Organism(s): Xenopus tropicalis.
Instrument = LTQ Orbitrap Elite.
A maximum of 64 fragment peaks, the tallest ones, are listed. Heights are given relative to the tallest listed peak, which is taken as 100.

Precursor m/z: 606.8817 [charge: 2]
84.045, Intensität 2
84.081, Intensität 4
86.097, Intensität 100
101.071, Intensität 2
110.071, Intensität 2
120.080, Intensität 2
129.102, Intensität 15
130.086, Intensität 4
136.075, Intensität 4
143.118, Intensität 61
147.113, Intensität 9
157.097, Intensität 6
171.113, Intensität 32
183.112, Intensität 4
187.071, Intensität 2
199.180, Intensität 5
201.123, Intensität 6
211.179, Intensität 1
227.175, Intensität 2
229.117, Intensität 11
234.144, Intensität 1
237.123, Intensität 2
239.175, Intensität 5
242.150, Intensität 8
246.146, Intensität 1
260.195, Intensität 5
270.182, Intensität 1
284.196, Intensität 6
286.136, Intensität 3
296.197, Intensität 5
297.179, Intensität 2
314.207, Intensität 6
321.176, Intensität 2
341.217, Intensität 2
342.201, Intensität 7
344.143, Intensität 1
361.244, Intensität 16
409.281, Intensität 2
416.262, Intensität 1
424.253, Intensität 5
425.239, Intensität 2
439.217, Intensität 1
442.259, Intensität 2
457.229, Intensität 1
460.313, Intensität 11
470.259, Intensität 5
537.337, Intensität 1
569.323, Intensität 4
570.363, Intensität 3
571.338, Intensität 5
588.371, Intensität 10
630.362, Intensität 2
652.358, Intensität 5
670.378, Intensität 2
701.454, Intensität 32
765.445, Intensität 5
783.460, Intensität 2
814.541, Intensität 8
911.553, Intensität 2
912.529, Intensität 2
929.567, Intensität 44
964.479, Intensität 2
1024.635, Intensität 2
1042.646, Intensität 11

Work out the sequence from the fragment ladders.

The precursor m/z of 606.8817 at charge 2+ translates to a neutral mass of 1211.749 Da.

y ladder as read from the C-terminus, with water plus a proton (19.018) as the base:
y1 147.113: +128.095 = K
y2 260.195: +113.082 = L/I
y3 361.244: +101.049 = T
y4 460.313: +99.069 = V
y5 588.371: +128.058 = Q
y6 701.454: +113.083 = L/I
y7 814.541: +113.087 = L/I
y8 929.567: +115.026 = a gap consistent with D
y9 1042.646: +113.079 = L/I
From the last y ion up to MH+: 170.11 = a gap that fits A + V, or G + L/I (order open)

Beginning at a proton (1.007), read the b ions from the N-terminus:
b2 171.113: +170.106 = a gap that fits A + V, or G + L/I (order open)
b3 284.196: +113.083 = L/I

That gives <gap 170.106>L<gap 115.026>LLQVTLK; these steps do not settle the rest. Mass does not tell L from I, so L stands for either.

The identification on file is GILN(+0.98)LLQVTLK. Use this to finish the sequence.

The gap of 170.106 is GI, calculated 170.106.
The gap of 115.026 is N(+0.98), calculated 115.027.
Whole peptide: calculated 1211.749 Da, measured 1211.749.

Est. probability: 99%
Matched peaks: immonium Q-NH3 84.045; immonium K-NH3 84.081; immonium L/I 86.097; immonium Q 101.071; y1-H2O 129.102; y1-NH3 130.086; a2 143.118; y1 147.113; b2 171.113; internal VT-H2O 183.112; internal IL-CO 199.180; internal VT 201.123; internal IL 227.175; internal LN(+0.98) 229.117; internal LQ 242.150; y2 260.195; b3 284.196; internal VTL-H2O 296.197; internal VTL 314.207; internal LQV 341.217; internal ILN(+0.98) 342.201; y3 361.244; internal LQVT 442.259; y4 460.313; internal N(+0.98)LLQ 470.259; y5-H2O 570.363; y5 588.371; y6 701.454; y7 814.541; y8-H2O 911.553; y8 929.567; y9-H2O 1024.635; y9 1042.646